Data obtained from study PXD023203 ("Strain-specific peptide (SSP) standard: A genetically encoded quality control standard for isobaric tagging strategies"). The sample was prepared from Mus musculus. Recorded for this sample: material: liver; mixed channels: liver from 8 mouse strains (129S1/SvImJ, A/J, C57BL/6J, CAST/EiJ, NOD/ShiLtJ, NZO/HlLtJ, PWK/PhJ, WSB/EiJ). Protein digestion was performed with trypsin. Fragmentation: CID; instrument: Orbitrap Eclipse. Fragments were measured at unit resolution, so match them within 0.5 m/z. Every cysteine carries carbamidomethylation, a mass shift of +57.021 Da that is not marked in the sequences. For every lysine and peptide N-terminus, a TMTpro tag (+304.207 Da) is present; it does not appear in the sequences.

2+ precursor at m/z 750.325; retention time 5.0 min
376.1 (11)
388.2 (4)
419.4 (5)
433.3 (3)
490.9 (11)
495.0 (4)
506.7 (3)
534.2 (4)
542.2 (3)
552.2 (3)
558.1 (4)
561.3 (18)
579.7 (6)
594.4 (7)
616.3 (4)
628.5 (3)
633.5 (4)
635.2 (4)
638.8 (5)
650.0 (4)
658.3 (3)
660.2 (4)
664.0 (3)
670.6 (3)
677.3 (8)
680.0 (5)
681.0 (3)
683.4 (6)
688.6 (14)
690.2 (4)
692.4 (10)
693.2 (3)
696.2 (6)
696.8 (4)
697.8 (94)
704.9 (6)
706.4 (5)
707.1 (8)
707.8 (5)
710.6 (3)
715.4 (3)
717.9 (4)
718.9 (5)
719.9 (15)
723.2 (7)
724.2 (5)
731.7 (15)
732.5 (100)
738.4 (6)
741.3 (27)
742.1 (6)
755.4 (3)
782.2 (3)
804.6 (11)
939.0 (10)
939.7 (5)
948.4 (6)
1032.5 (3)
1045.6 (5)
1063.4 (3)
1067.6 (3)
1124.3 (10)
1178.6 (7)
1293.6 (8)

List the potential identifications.
AGGAGGEGSDDDTS 0.99

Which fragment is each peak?
376.1  b(1)+
433.3  b(2)+
534.2  y(5)-H2O+
552.2  y(5)+
561.3  b(4)+
696.2  y(7)+
741.3  p-H2O++
804.6  b(7)+
939.0  y(10)+
948.4  b(9)+
1063.4  b(10)+
1124.3  y(13)+
1178.6  b(11)+
1293.6  b(12)+

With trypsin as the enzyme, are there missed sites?
No, none.

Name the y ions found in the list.
y5, y7, y10 and y13.

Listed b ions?
b1, b2, b4, b7, b9, b10, b11 and b12.

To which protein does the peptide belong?
START domain-containing protein 10 (Stard10, Q9JMD3), residues 276 to 289.